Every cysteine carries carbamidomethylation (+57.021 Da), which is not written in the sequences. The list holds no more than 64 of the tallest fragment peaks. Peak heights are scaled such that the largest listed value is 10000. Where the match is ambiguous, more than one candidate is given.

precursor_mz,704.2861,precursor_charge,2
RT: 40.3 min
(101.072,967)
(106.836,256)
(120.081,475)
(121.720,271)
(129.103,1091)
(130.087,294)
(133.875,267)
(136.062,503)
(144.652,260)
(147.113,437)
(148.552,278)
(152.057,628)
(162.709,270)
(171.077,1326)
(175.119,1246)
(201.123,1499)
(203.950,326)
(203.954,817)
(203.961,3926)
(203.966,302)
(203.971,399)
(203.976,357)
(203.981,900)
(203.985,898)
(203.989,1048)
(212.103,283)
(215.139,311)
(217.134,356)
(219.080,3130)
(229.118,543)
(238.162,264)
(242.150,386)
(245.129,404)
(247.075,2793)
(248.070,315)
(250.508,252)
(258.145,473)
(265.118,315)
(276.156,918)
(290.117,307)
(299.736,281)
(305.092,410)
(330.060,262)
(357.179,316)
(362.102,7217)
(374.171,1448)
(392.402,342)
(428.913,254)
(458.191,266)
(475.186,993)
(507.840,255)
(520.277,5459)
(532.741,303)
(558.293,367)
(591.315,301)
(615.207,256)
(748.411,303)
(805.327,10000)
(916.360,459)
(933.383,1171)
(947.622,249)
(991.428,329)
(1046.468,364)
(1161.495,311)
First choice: DMDLQPNCGSDR (0.90)
Theoretical neutral mass: 1406.5555 Da
Precursor mass error: +1.6 ppm
Matched intensity: 52%
Residues whose order the peaks leave open: D1-M2, P6-D11
Assigned peaks: 101.07 [immonium Q], 175.12 [y1], 201.12 [int DL-CO], 212.10 [int PN], 219.08 [a2], 229.12 [int DL], 242.15 [int LQ], 247.08 [b2], 305.09 [int CGS], 357.18 [int DLQ], 362.10 [b3], 458.19 [y8-H2O(2+)], 475.19 [b4], 805.33 [y7], 916.36 [y8-NH3], 933.38 [y8], 1046.47 [y9], 1161.50 [y10]

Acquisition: Proteins were digested with trypsin. Tandem mass spectra were obtained on Q Exactive.